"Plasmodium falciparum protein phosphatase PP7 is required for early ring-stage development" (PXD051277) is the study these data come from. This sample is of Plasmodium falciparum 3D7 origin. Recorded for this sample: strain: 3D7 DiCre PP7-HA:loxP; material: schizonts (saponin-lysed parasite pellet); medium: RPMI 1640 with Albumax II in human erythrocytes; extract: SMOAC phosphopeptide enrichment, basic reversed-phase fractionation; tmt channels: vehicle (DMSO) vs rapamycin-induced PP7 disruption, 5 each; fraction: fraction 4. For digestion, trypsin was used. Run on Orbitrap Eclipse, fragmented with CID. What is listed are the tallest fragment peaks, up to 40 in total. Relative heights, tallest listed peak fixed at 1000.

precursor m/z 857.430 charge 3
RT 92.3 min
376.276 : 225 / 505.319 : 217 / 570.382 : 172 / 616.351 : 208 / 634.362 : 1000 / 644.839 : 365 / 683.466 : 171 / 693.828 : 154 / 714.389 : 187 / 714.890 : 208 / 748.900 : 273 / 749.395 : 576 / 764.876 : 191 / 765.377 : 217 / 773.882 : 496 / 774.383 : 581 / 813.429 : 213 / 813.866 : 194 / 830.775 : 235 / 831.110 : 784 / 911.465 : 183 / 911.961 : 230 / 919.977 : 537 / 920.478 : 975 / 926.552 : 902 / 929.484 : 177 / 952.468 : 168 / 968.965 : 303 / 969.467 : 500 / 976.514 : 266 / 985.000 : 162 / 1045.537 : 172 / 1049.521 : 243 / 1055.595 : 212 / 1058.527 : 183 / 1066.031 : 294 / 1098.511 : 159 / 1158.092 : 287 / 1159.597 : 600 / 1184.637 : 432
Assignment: (tmt)-LNILQDEESRS(ph)NIDEEK(tmt)
How sure: 98%
Competing matches: n/a
Formula: C99[13C]8H179N26[15N]2O42P
Matched intensity: 68%
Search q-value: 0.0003
Source protein: Uncharacterized protein (PF3D7_1239800, Q8I525)
Position in protein: 5159-5175
Species: Plasmodium falciparum
Fragment assignments: y1 at 376.276, y2 at 505.319, y3 at 634.362, y4 at 749.395, y6 at 976.514, y9++ at 693.828, b3 at 570.382, b4 at 683.466, b6 at 926.552, b7 at 1055.595, b8 at 1184.637, b10++ at 714.389, b14++ at 968.965, y3-H2O at 616.351, y7-H3PO4 at 1045.537, y9-H3PO4++ at 644.839, y11-H3PO4++ at 773.882, y11-H2O++ at 813.866, b11-H3PO4++ at 748.900, b14-H3PO4++ at 919.977, b10++ isotope at 714.890, y11-H3PO4++ isotope at 774.383, b14-H3PO4++ isotope at 920.478, b14++ isotope at 969.467